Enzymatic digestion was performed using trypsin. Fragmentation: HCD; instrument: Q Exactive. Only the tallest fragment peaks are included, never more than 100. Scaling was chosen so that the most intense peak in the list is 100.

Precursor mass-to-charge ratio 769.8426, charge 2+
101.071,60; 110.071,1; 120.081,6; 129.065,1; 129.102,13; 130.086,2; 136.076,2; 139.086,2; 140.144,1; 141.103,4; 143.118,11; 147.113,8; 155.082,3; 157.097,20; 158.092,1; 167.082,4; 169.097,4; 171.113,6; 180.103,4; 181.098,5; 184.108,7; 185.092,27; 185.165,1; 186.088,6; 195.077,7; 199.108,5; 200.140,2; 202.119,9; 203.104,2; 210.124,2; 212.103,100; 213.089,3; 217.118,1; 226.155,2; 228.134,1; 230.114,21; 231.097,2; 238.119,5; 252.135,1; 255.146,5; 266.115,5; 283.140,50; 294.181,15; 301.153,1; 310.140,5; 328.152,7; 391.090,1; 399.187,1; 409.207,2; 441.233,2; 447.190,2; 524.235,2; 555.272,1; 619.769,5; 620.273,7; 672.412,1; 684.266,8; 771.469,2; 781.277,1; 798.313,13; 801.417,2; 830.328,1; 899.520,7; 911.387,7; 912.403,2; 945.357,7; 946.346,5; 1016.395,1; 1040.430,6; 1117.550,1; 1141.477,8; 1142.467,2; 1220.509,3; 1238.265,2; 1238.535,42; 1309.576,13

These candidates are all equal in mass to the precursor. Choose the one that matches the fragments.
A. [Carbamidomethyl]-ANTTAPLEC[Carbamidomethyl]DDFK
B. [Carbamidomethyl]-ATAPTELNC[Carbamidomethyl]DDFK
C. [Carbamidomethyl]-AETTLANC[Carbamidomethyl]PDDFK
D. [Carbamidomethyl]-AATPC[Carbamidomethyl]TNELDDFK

Candidate B, [Carbamidomethyl]-ATAPTELNC[Carbamidomethyl]DDFK. Matched b and y ions by option: 6 for A, 15 for B, 5 for C and 9 for D.

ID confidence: 85%
What each peak is: {"a1": 101.071, "F immonium": 120.081, "b1": 129.065, "y1-H2O": 129.102, "y1-NH3": 130.086, "int. AP-CO": 141.103, "y1": 147.113, "int. AP": 169.097, "int. PT-CO": 171.113, "int. PT-H2O": 181.098, "int. PT": 199.108, "int. LN-CO": 200.140, "a2": 202.119, "int. TE-CO": 203.104, "b2-H2O": 212.103, "int. TE-H2O": 213.089, "int. LN": 228.134, "b2": 230.114, "int. TE": 231.097, "b3-H2O": 283.140, "y2": 294.181, "b3": 301.153, "int. PTE-H2O": 310.140, "int. PTE": 328.152, "int. C[Carbamidomethyl]DD": 391.090, "int. APTE": 399.187, "y3": 409.207, "int. PTEL": 441.233, "y7-H2O++": 447.190, "y4": 524.235, "y10++": 619.769, "y10++ isotope": 620.273, "y5": 684.266, "y6-NH3": 781.277, "y6": 798.313, "y7": 911.387, "y8": 1040.430, "y9": 1141.477, "y10-H2O": 1220.509, "y10": 1238.535, "y11": 1309.576}